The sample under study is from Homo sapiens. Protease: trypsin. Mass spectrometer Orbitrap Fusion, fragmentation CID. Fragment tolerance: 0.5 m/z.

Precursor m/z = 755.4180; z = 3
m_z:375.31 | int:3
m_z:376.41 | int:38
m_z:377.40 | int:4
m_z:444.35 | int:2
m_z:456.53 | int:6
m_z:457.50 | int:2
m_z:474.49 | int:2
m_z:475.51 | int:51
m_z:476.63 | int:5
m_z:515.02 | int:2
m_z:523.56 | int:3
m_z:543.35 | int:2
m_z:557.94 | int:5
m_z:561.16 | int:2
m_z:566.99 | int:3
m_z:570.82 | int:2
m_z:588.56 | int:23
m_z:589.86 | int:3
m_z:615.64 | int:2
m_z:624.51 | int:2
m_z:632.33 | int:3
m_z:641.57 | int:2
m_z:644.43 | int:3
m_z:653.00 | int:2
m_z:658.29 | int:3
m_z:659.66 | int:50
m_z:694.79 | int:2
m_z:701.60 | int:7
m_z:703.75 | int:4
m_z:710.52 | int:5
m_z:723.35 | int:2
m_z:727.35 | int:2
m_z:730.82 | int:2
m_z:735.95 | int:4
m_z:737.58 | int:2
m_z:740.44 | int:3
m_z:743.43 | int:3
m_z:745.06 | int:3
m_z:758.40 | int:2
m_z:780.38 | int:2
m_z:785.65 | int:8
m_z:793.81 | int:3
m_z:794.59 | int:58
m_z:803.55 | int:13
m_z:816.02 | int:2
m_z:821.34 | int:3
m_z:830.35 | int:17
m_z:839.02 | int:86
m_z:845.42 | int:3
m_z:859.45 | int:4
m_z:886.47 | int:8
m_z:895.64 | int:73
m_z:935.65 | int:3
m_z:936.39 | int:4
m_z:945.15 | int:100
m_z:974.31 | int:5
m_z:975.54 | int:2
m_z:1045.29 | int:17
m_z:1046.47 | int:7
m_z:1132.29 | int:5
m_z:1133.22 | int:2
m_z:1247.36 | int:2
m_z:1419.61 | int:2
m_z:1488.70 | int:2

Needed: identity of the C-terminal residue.
Lysine (K)

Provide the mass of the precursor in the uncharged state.
It is 2263.232 Da, since (m/z − 1.00728) × 3 gives that value.

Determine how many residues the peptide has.
It contains 18 residues.

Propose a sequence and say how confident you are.
[TMT6plex]-LITSNTDASDGDSVALVK[TMT6plex] (99%)

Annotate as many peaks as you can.
376.41: y(1), 377.40: y(1) iso1, 456.53: b(2), 457.50: b(2) iso1, 475.51: y(2), 476.63: y(2) iso1, 588.56: y(3), 641.57: y(4)-H2O, 644.43: b(4), 659.66: y(4), 703.75: y(12)++, 710.52: b(12)++, 794.59: b(14)-H2O++, 803.55: b(14)++, 830.35: b(15)-H2O++ or b(15)-NH3++, 839.02: b(15)++, 859.45: b(6), 886.47: b(16)-H2O++, 895.64: b(16)++, 945.15: b(17)++, 1045.29: b(8), 1046.47: b(8) iso1

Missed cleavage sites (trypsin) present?
Count: 0.

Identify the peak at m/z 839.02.
Assignment for m/z 839.02: b(15)++, i.e. the first 15 residues (LITSNTDASDGDSVA), charge 2+.

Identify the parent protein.
Golgin subfamily B member 1 (GOLGB1, Q14789), residues 1125 to 1142.

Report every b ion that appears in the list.
b2, b4, b6, b8, b12, b14, b15, b16 and b17.